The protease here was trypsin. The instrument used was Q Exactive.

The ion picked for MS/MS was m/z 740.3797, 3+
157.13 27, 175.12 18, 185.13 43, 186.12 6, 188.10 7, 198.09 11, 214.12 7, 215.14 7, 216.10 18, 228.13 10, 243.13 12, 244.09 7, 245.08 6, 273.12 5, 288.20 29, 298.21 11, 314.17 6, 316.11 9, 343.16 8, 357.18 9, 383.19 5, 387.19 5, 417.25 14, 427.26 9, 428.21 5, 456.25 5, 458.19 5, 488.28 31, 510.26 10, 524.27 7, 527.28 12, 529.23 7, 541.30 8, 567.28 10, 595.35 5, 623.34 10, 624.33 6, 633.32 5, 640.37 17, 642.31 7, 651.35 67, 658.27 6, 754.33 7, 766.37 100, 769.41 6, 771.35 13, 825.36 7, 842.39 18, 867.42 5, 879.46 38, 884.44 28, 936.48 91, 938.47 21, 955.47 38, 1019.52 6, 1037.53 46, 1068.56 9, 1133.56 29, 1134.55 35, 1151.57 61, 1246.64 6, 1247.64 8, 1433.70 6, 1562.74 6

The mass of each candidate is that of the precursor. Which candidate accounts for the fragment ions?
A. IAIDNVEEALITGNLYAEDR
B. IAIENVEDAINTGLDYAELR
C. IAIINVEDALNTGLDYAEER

B, peptide IAIENVEDAINTGLDYAELR.

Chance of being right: 0.99
Matched peaks: 766.37 y6, 936.48 y8, 651.35 y5, 1151.57 y10, 1037.53 y9, 185.13 b2, 955.47 b9, 879.46 y7, 1134.55 y10-NH3, 488.28 y4, 288.20 y2, 1133.56 y10-H2O, 884.44 b8, 157.13 a2, 175.12 y1, 216.10 int NT, 640.37 b6, 417.25 y3, 243.13 int IE, 198.09 int NT-H2O, 298.21 b3, 510.26 y9-H2O++, 567.28 y10-H2O++, 623.34 b6-NH3, 228.13 int IN, 357.18 int IEN, 316.11 int EDA, 427.26 b4, 1068.56 b10, 343.16 int ENV, 1247.64 y11-NH3, 541.30 b5, 524.27 b5-NH3, 188.10 int NT-CO, 214.12 int NV, 244.09 int EN, 215.14 int IE-CO, 245.08 int ED, 769.41 b7, 186.12 int NV-CO, 1019.52 y9-H2O, 1246.64 y11-H2O, 624.33 b6-NH3 isotope, 1562.74 y14-NH3, 314.17 int AIE, 1433.70 y13-NH3, 458.19 int NVED, 867.42 b8-NH3, 456.25 int IENV, 273.12 int NTG, 387.19 int TGLD